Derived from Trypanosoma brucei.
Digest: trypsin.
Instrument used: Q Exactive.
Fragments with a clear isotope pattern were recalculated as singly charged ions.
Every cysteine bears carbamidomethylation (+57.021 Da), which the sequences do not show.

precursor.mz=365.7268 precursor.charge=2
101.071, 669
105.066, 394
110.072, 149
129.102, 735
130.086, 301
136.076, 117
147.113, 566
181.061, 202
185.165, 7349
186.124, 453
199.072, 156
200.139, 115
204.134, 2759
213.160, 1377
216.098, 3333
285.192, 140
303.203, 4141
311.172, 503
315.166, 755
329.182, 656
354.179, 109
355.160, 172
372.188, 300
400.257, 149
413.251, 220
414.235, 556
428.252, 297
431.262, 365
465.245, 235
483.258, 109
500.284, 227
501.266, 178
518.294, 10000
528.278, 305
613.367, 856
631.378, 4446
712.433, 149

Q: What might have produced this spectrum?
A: VLSQVGK (prob. 0.99)

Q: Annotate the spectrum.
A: 101.07 (Imm-Q); 129.10 (y(1)-H2O); 130.09 (y(1)-NH3); 147.11 (y(1)); 185.17 (a(2)); 186.12 (y(2)-H2O); 204.13 (y(2)); 213.16 (b(2)); 216.10 (internal-SQ); 285.19 (y(3)-H2O); 303.20 (y(3)); 311.17 (internal-LSQ-H2O); 315.17 (internal-SQV); 329.18 (internal-LSQ); 372.19 (internal-SQVG); 400.26 (a(4)); 413.25 (y(4)-H2O); 414.24 (y(4)-NH3); 428.25 (b(4)); 431.26 (y(4)); 500.28 (y(5)-H2O); 501.27 (y(5)-NH3); 518.29 (y(5)); 613.37 (y(6)-H2O); 631.38 (y(6))

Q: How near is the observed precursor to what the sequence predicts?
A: With a calculated m/z of 365.7265, the error comes to +0.8 ppm.